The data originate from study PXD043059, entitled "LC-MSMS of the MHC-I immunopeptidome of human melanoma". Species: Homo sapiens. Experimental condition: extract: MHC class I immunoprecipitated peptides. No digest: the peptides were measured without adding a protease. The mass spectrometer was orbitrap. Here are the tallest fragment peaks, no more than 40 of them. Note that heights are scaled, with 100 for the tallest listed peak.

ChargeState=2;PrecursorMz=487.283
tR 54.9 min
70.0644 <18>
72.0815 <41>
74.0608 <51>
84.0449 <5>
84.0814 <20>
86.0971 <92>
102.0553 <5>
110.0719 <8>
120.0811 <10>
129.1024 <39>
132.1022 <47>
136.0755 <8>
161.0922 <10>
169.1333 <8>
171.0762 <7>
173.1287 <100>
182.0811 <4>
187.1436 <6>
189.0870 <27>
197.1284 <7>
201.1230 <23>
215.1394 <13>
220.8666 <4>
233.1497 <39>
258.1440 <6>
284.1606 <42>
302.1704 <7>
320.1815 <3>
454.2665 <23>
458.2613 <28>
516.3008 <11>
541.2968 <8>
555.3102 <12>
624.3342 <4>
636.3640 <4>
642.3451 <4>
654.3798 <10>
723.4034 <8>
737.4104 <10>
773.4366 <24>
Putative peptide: SIKEPVSTL
Match probability: 99%
Elemental formula: C43H76N10O15 | Theoretical neutral mass: 972.5492 Da | Explained intensity: 87% | Bonds covered: 6 of 8 | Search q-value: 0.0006 | From protein: Pleckstrin homology domain-containing family A member 3 (PLEKHA3, Q9HB20) | Protein's organism: Homo sapiens | Neutral mass: 972.551 Da
What each peak is:
70.0644  immonium P
72.0815  immonium V
74.0608  immonium T
84.0449  immonium E-H2O
84.0814  immonium K-NH3
86.0971  immonium L/I
102.0553  immonium E
132.1022  y1+
161.0922  int. ST-CO
169.1333  int. PV-CO
171.0762  int. ST-H2O
173.1287  a2+
189.0870  int. ST
197.1284  int. PV
201.1230  b2+
215.1394  y2-H2O+
233.1497  y2+
258.1440  int. KE
284.1606  int. PVS
302.1704  y3-H2O+
320.1815  y3+
454.2665  int. KEPV
458.2613  b4+
516.3008  y5+
555.3102  b5+
636.3640  b6-H2O+
654.3798  b6+
723.4034  b7-H2O+
773.4366  y7+